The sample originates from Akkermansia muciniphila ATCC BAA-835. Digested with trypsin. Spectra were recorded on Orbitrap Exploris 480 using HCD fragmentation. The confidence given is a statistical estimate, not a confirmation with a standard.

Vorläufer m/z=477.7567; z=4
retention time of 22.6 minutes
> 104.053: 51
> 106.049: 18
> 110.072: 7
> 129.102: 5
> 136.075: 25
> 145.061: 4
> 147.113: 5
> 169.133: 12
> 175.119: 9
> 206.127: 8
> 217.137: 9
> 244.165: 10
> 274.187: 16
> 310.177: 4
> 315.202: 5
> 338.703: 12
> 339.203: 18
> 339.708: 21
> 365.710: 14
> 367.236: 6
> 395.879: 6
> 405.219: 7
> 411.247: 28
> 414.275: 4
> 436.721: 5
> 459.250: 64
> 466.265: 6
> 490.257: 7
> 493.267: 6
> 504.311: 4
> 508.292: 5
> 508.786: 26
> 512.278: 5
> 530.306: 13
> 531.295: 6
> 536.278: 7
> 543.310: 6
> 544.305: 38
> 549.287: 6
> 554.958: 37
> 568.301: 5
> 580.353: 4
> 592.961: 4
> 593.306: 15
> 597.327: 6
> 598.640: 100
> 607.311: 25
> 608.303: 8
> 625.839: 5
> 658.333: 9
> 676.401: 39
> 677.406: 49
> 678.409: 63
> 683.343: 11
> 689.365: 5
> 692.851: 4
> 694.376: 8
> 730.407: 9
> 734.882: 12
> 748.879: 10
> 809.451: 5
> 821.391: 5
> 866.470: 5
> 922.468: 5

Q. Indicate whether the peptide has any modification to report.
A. No modification to report.

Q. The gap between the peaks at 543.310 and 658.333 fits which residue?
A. They sit 115.023 apart, and that matches aspartate (D) (residue mass 115.027).

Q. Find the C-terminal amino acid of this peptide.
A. Residue: lysine (K).

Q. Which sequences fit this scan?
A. RGYRIVGDVAYDEVAPK 0.99

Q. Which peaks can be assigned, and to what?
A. 129.102 [y1-H2O], 136.075 [imm Y], 147.113 [y1], 244.165 [y2], 315.202 [y3], 414.275 [y4], 459.250 [b8^2], 508.786 [b9^2], 543.310 [y5], 544.305 [b10^2], 625.839 [b11^2], 658.333 [y6], 683.343 [b12^2], 821.391 [y7]

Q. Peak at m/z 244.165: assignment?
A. m/z 244.165 is identified as y2, representing the last 2 residues (PK), charge 1+.